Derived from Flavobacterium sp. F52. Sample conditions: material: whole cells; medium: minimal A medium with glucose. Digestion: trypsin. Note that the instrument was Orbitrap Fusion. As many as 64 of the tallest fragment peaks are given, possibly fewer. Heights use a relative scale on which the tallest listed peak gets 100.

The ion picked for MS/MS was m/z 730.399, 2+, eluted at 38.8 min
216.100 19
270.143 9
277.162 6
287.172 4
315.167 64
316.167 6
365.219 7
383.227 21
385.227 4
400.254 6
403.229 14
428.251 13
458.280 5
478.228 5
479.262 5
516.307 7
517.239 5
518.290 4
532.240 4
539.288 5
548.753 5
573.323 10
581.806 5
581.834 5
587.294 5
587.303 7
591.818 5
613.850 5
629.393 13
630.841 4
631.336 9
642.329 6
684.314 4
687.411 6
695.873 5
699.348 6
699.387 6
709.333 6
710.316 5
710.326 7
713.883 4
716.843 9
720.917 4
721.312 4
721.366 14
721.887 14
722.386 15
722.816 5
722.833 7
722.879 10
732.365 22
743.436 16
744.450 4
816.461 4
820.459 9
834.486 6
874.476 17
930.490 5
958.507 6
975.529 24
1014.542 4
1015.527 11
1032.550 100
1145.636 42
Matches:
1) TNVIGTMNLLNAAK 0.99
Modifications: none | Molecular formula: C62H110N18O20S | Matched intensity: 60% | Backbone bonds with an ion: 9 of 13 | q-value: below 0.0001 | Neutral mass: 1458.783 Da | Stretches of unproven order: T1-N2, N11-K14
Peak annotations: 216.100 is b2, 287.172 is a3, 315.167 is b3, 400.254 is a4, 403.229 is y4, 428.251 is b4, 479.262 is y9-18^2+, 516.307 is y5, 573.323 is y11^2+, 613.850 is y12-18^2+, 629.393 is y6, 699.348 is b7-18, 721.887 is precursor-17^2+, 722.386 is precursor-17^2+ iso1, 743.436 is y7, 874.476 is y8, 958.507 is y9-17, 975.529 is y9, 1014.542 is y10-18, 1015.527 is y10-17, 1032.550 is y10, 1145.636 is y11